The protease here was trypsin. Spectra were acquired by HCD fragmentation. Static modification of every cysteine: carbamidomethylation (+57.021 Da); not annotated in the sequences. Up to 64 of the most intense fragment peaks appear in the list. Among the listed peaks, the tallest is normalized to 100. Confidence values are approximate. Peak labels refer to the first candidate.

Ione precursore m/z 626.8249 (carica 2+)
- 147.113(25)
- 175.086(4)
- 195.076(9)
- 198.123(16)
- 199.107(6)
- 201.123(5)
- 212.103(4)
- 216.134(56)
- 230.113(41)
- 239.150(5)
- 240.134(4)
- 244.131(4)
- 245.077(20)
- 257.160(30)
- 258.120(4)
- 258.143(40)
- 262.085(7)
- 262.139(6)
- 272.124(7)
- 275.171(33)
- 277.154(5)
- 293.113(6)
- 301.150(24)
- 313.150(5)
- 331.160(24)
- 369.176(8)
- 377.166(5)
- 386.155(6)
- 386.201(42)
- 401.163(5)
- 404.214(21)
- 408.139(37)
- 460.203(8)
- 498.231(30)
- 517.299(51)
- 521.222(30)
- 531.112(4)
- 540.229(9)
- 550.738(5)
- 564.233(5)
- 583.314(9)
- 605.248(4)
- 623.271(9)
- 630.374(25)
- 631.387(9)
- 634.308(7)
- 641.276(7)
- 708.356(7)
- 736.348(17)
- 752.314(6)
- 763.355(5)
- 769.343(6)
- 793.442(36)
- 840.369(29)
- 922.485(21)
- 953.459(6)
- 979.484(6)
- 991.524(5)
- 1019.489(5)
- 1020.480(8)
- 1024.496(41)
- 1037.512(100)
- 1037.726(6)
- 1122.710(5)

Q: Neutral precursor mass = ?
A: Neutral mass: 1251.635 Da; formula: (m/z − 1.00728) × 2.

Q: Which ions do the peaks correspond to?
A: 147.113 (y1); 198.123 (b2-H2O); 199.107 (b2-NH3); 216.134 (b2); 245.077 (internal DE); 257.160 (y2-H2O); 258.143 (y2-NH3); 275.171 (y2); 277.154 (internal YI); 293.113 (internal EY); 313.150 (b3-H2O); 331.160 (b3); 386.201 (y3-H2O); 404.214 (y3); 408.139 (internal DEY); 460.203 (b4); 517.299 (y4); 521.222 (internal DEYI); 583.314 (y9++); 623.271 (b5); 630.374 (y5); 708.356 (a6); 736.348 (b6); 793.442 (y6); 922.485 (y7); 1020.480 (y8-NH3); 1037.512 (y8)

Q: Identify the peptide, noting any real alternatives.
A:
* SKDEYILEQK (confident)

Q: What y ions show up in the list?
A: y1, y2, y3, y4, y5, y6, y7, y8 and y9.